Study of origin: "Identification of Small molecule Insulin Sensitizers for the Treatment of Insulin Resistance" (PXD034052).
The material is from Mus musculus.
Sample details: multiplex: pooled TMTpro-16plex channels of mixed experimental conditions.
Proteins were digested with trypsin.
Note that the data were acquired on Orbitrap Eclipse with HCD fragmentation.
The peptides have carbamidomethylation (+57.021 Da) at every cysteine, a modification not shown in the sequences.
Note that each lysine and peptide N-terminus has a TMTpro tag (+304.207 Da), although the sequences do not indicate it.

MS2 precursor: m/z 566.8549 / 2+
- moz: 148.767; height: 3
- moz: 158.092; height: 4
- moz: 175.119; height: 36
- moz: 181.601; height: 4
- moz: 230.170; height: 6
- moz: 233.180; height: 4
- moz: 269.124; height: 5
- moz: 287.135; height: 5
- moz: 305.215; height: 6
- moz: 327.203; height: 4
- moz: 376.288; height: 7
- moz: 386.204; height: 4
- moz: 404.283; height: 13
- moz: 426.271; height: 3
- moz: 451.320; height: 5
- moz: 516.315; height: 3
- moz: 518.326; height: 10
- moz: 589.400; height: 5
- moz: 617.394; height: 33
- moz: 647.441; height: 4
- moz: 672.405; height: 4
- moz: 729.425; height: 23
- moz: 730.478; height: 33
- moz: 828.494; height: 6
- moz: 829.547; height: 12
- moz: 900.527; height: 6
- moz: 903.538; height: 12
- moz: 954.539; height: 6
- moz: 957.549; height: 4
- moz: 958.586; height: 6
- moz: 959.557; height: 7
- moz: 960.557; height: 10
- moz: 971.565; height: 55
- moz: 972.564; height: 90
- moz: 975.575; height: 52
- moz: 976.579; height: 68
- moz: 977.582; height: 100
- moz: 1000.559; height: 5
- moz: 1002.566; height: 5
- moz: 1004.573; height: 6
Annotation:
- y1 +R, 175.119
- y4 +LVE, 516.315
- y6 +GV, 672.405
- y7 +G, 729.425
- b1 +V, 404.283
- b3 +GG, 518.326
- b4 +V, 617.394
- b5 +L, 730.478
- b6 +V, 829.547
- b7 +E, 958.586
- y1-NH3, 158.092
- y2-NH3, 287.135
- y3-NH3, 386.204
- a1, 376.288
- a4, 589.400
- int GGVL, 327.203
- cleaved tag, 305.215
ID: VGGVLVER [confident]
Chemical formula: C44[13C]7H90N12[15N]2O14 | Calculated mass: 1131.6936 Da | Error: +1.4 ppm | Share of listed intensity explained: 31% | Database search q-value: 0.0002 | Protein match: Prefoldin subunit 2 (Pfdn2, O70591) | Position in protein: 74-81 | Stretches of unproven order: none